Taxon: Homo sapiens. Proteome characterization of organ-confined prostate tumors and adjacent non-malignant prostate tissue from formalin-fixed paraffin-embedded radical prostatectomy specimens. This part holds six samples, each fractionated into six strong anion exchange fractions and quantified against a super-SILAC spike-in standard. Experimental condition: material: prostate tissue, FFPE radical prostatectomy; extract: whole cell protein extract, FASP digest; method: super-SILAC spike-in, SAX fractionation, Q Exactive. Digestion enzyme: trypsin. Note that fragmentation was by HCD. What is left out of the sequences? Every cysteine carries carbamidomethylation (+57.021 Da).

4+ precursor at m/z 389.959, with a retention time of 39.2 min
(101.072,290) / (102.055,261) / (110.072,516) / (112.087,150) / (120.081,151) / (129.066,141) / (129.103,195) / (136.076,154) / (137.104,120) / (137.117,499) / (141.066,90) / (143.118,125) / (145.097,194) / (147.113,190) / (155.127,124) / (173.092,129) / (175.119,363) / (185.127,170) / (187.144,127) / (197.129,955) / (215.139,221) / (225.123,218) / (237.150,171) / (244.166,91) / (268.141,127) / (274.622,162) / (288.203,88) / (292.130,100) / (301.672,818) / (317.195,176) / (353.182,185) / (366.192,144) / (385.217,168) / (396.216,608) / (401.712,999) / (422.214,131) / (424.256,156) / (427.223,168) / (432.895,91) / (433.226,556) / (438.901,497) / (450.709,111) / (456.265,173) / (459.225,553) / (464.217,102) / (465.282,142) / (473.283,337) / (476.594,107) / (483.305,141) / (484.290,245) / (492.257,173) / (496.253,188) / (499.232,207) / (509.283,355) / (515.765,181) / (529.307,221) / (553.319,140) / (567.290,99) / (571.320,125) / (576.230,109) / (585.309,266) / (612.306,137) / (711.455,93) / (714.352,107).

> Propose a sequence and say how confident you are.
ELQRLDAEERAAR
Est. probability: 99%
Close rivals: none found

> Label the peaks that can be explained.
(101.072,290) Q immonium / (102.055,261) a1 / (110.072,516) ? / (112.087,150) R-NH3 immonium / (120.081,151) ? / (129.066,141) ? / (129.103,195) ? / (136.076,154) ? / (137.104,120) ? / (137.117,499) ? / (141.066,90) ? / (143.118,125) ? / (145.097,194) ? / (147.113,190) ? / (155.127,124) ? / (173.092,129) ? / (175.119,363) y1 / (185.127,170) ? / (187.144,127) ? / (197.129,955) ? / (215.139,221) a2 / (225.123,218) b2-H2O / (237.150,171) y4²⁺ / (244.166,91) ? / (268.141,127) y7³⁺ / (274.622,162) ? / (288.203,88) ? / (292.130,100) ? / (301.672,818) y5²⁺ / (317.195,176) y3 / (353.182,185) b3-H2O / (366.192,144) y6²⁺ / (385.217,168) internal-RLD / (396.216,608) y10³⁺ / (401.712,999) y7²⁺ / (422.214,131) ? / (424.256,156) ? / (427.223,168) ? / (432.895,91) ? / (433.226,556) ? / (438.901,497) y11³⁺ / (450.709,111) y8-NH3²⁺ / (456.265,173) y4-NH3 / (459.225,553) y8²⁺ / (464.217,102) ? / (465.282,142) ? / (473.283,337) ? / (476.594,107) y12³⁺ / (483.305,141) ? / (484.290,245) ? / (492.257,173) ? / (496.253,188) ? / (499.232,207) ? / (509.283,355) b4-H2O / (515.765,181) y9²⁺ / (529.307,221) ? / (553.319,140) ? / (567.290,99) ? / (571.320,125) ? / (576.230,109) ? / (585.309,266) y5-NH3 / (612.306,137) b10-NH3²⁺ / (711.455,93) ? / (714.352,107) y6-NH3.

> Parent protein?
Synemin (SYNM, O15061), residues 94 to 106.

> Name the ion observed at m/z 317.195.
The identity of the m/z 317.195 peak is y3: the last 3 residues (AAR), charge 1+.

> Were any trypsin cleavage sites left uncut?
Missed cleavage count: 2; located after R4 and R10.

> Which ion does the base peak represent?
m/z 401.712 is assigned as y7²⁺, that is, the last 7 residues (AEERAAR), charge 2+.